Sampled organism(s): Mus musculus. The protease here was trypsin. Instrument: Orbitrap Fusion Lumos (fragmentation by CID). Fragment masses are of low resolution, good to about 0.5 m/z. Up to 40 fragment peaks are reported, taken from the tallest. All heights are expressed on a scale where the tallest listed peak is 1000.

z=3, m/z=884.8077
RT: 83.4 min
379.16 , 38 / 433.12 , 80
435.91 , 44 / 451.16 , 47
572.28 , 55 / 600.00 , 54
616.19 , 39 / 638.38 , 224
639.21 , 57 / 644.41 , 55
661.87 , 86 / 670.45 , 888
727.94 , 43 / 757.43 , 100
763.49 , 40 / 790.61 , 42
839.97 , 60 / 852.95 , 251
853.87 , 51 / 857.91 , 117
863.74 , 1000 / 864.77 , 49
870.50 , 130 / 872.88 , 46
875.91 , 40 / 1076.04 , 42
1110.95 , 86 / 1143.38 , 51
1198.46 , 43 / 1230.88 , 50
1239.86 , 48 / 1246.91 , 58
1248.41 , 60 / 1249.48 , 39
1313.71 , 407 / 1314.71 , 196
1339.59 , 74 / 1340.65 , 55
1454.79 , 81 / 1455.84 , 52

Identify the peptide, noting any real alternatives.
[TMTpro]-QPNIISQLDPVNEHM[Oxidation]LNTIR 99%

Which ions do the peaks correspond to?
ion	m/z
b1	433.12
y9(2+)	572.28
b3	644.41
y11(2+)	670.45
y12(2+)	727.94
b4	757.43
y6	763.49
b5	870.50
y19(2+)	1110.95
y9	1143.38
b19(2+)	1239.86
b9	1313.71
b9 isotope	1314.71
y11	1339.59
y11 isotope	1340.65
y12	1454.79
y12 isotope	1455.84

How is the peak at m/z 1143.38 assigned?
Peak at m/z 1143.38, assigned y9: the last 9 residues (NEHMLNTIR), charge 1+.

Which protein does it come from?
ATP-dependent RNA helicase A (Dhx9, O70133), residues 1118 to 1137.